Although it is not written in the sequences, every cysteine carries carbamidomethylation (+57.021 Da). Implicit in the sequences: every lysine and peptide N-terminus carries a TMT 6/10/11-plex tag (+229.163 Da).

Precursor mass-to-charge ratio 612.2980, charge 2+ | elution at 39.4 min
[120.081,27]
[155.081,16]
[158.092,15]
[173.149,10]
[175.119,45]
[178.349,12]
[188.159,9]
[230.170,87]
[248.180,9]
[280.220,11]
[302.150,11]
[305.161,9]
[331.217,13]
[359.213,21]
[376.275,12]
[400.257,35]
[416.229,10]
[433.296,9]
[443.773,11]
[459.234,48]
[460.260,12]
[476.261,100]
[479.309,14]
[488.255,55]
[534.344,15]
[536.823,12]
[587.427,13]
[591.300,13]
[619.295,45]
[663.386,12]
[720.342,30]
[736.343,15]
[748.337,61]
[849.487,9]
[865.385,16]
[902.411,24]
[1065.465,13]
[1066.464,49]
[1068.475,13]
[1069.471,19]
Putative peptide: EEMEPGFR
Chance of being right: 99%
Mods: only the fixed ones; Chemical formula: C50[13C]4H83N12[15N]O17S; Precursor mass error: -3.3 ppm; Backbone bonds with an ion: 6 of 7; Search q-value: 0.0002; Neutral mass: 1222.581 Da
Identified fragments:
[120.081,27] "immonium F"
[155.081,16] "internal PG"
[158.092,15] "y1-NH3"
[173.149,10] "unknown"
[175.119,45] "y1"
[178.349,12] "unknown"
[188.159,9] "unknown"
[230.170,87] "tag ion"
[248.180,9] "unknown"
[280.220,11] "unknown"
[302.150,11] "internal PGF"
[305.161,9] "y2-NH3"
[331.217,13] "a1"
[359.213,21] "b1"
[376.275,12] "unknown"
[400.257,35] "unknown"
[416.229,10] "unknown"
[433.296,9] "unknown"
[443.773,11] "unknown"
[459.234,48] "y4-NH3"
[460.260,12] "a2"
[476.261,100] "y4"
[479.309,14] "unknown"
[488.255,55] "b2"
[534.344,15] "unknown"
[536.823,12] "unknown"
[587.427,13] "unknown"
[591.300,13] "a3"
[619.295,45] "b3"
[663.386,12] "unknown"
[720.342,30] "a4"
[736.343,15] "y6"
[748.337,61] "b4"
[849.487,9] "unknown"
[865.385,16] "y7"
[902.411,24] "b6"
[1065.465,13] "unknown"
[1066.464,49] "unknown"
[1068.475,13] "unknown"
[1069.471,19] "unknown"

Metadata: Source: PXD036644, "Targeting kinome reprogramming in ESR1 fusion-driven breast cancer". Organisms in this study: Homo sapiens and Mus musculus. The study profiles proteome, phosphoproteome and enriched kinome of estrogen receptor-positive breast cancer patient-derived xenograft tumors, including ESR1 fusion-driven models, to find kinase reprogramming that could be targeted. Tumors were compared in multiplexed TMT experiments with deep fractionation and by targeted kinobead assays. The sample: material: patient-derived xenograft tumor; clinical group: ER-positive breast cancer; fraction: 05. Protease: trypsin. Instrument used: LTQ Orbitrap. Fragmentation used: HCD.